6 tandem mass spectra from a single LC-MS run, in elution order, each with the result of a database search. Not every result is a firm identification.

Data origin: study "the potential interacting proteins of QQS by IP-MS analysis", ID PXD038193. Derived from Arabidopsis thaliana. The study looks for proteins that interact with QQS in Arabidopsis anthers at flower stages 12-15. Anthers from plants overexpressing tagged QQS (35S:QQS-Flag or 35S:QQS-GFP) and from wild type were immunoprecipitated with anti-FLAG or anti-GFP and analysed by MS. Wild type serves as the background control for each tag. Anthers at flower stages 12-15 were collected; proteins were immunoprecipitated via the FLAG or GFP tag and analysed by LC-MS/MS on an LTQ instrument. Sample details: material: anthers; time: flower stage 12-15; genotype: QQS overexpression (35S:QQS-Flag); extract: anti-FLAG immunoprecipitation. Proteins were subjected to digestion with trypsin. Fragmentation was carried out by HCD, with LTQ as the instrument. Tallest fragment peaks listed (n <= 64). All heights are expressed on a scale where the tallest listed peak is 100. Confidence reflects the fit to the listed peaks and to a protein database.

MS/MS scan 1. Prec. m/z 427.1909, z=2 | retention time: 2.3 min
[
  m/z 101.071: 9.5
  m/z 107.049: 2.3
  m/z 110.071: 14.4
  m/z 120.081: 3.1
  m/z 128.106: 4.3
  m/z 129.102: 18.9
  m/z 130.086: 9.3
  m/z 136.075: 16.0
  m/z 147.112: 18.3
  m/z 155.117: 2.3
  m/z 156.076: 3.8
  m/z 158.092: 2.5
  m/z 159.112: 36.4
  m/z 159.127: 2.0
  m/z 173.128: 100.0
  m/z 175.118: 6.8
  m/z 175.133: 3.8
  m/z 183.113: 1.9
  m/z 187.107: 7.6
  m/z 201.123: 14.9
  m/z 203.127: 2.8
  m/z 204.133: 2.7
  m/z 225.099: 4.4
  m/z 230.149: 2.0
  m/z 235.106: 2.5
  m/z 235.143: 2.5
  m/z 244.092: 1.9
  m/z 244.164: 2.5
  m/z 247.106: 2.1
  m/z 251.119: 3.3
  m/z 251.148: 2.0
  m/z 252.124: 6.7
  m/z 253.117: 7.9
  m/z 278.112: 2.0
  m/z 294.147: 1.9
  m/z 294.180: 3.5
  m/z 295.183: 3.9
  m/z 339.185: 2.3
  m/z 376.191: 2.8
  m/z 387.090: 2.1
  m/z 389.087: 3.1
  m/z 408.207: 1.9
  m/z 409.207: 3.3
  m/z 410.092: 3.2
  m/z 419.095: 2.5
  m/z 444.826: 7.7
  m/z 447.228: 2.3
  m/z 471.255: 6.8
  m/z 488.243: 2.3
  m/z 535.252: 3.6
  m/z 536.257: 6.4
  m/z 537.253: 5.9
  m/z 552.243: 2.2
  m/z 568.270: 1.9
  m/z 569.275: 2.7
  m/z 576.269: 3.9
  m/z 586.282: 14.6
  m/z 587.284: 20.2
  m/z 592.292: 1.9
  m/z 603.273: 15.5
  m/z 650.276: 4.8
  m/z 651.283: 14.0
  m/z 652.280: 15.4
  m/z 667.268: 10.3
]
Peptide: not identified
Neutral mass: 852.367 Da

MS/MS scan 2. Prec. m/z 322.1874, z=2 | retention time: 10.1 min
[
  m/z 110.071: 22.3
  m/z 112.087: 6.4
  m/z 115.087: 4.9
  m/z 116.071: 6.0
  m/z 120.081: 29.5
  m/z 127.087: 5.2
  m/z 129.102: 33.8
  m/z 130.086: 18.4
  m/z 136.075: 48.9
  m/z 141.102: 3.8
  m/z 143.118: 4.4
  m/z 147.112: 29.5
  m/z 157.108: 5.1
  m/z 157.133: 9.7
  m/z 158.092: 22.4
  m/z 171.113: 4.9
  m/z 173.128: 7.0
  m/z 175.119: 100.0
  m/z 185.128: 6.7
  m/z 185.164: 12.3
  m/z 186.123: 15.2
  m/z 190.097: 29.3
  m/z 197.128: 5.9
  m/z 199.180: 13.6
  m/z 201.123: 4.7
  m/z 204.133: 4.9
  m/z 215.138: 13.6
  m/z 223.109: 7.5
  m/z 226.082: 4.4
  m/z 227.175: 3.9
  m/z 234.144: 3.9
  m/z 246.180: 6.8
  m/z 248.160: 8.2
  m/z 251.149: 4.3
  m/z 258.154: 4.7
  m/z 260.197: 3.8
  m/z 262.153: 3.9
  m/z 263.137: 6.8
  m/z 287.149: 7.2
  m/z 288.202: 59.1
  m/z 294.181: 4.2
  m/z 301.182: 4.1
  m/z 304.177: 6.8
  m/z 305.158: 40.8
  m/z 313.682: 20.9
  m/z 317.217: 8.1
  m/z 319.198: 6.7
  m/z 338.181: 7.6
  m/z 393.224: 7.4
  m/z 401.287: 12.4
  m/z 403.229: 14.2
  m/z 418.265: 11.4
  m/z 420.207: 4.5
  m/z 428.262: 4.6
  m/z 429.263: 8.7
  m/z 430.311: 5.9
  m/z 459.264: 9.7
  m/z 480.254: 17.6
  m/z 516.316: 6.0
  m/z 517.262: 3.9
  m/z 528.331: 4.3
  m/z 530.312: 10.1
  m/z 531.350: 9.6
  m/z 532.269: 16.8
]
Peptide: unknown
Neutral mass: 642.360 Da

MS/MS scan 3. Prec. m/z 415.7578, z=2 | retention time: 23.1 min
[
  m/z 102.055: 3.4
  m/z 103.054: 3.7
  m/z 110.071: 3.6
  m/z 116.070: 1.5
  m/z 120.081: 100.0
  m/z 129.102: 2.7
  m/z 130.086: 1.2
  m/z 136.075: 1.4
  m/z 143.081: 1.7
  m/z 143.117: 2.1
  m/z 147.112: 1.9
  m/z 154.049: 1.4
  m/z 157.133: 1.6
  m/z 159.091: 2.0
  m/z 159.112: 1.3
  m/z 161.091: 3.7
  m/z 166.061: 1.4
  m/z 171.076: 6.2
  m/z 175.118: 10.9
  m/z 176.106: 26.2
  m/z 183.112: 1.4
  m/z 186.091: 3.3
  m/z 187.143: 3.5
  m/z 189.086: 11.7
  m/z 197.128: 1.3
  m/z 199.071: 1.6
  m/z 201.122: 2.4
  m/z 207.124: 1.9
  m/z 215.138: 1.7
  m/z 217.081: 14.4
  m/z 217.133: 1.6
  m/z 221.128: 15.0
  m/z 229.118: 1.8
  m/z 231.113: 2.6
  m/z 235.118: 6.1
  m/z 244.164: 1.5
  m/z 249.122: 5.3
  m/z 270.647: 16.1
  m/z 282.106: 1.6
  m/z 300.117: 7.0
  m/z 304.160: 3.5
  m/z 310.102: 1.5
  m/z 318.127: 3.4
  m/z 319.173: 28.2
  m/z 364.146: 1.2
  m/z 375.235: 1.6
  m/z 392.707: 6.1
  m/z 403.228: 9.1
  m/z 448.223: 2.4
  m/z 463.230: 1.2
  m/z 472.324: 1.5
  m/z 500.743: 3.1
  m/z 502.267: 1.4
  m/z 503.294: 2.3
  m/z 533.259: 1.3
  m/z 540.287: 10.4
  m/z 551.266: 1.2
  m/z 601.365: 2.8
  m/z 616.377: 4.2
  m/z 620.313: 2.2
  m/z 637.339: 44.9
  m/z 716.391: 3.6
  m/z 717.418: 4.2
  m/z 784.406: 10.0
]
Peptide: ITLQSIR
Assignment confidence: fairly high
Neutral mass: 829.501 Da
Peak labels:
* 175.118 = y1
* 375.235 = y3
* 503.294 = y4
* 616.377 = y5
* 717.418 = y6
* 215.138 = b2
* 197.128 = b2-18
* 187.143 = a2

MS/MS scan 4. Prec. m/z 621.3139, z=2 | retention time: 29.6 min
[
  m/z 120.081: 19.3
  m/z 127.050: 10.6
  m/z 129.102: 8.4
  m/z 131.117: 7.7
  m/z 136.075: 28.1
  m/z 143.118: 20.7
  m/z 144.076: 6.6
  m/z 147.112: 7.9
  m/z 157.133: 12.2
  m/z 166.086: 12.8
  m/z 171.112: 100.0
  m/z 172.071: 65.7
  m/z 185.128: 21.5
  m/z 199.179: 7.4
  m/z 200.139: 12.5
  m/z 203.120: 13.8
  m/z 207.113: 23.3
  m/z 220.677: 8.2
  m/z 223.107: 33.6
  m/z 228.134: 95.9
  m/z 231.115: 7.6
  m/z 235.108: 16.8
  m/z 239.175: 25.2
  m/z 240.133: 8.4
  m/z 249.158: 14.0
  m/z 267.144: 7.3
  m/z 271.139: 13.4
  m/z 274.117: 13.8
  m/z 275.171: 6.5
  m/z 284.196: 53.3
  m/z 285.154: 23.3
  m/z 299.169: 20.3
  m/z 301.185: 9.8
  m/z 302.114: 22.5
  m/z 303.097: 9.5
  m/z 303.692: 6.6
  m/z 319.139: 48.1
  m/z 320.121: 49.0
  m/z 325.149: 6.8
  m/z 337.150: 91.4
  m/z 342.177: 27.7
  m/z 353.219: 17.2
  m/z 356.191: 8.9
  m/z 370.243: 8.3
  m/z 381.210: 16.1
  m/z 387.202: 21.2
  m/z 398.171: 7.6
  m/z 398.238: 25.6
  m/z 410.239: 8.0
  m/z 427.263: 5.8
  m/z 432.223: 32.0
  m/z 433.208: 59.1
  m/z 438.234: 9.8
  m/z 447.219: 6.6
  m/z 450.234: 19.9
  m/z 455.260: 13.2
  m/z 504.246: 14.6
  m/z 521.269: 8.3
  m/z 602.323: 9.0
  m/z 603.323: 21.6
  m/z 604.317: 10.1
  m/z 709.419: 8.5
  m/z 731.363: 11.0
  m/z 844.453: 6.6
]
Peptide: unidentified
Neutral mass: 1240.613 Da

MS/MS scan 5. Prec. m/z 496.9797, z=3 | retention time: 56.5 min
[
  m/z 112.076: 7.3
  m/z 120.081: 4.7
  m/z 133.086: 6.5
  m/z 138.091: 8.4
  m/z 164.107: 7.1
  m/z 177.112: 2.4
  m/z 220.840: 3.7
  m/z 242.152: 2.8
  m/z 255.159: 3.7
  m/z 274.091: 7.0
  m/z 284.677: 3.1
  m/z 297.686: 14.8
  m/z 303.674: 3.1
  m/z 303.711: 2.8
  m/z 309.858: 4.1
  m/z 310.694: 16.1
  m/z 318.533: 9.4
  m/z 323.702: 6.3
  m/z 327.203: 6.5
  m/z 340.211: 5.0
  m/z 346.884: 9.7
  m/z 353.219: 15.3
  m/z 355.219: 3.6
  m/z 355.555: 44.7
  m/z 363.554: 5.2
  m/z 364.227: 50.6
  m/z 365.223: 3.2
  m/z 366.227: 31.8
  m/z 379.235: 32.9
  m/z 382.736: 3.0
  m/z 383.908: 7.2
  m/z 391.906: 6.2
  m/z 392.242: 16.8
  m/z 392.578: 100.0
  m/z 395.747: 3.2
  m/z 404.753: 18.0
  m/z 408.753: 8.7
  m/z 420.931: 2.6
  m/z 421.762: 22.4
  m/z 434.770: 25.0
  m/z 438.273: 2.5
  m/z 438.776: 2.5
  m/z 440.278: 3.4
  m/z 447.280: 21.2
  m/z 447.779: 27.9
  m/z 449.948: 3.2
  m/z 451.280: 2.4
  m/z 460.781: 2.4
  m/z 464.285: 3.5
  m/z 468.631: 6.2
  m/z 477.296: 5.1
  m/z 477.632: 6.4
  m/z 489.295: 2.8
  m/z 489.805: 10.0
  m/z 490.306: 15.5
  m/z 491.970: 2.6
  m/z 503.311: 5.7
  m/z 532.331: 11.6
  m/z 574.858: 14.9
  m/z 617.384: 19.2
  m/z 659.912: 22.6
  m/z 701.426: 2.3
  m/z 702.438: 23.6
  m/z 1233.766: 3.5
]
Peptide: no confident match
Neutral mass: 1487.917 Da

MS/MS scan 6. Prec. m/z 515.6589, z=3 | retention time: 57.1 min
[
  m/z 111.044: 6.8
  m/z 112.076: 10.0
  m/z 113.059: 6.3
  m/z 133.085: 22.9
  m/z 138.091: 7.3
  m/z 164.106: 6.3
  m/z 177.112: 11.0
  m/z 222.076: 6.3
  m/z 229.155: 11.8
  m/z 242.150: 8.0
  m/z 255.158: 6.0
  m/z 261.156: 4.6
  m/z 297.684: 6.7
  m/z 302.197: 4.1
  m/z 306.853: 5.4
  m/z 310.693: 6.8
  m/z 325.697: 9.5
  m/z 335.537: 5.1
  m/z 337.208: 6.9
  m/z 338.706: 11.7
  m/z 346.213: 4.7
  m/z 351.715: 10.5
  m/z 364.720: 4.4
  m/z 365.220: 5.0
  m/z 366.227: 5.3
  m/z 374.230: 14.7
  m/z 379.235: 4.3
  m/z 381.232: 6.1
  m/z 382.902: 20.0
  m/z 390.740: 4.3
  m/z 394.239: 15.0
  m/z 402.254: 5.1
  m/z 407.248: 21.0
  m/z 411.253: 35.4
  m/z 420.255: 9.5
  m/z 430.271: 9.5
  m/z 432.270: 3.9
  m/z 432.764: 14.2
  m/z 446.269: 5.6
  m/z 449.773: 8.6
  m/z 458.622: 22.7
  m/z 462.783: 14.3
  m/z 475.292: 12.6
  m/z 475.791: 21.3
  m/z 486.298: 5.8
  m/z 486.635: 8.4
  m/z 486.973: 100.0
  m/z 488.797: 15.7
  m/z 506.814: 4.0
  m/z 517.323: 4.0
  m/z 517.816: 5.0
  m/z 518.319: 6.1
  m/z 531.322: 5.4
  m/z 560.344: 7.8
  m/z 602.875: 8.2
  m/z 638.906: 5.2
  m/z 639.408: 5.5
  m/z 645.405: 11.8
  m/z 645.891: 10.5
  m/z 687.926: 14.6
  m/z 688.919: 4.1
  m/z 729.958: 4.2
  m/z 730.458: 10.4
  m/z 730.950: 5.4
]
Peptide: unknown
Neutral mass: 1543.955 Da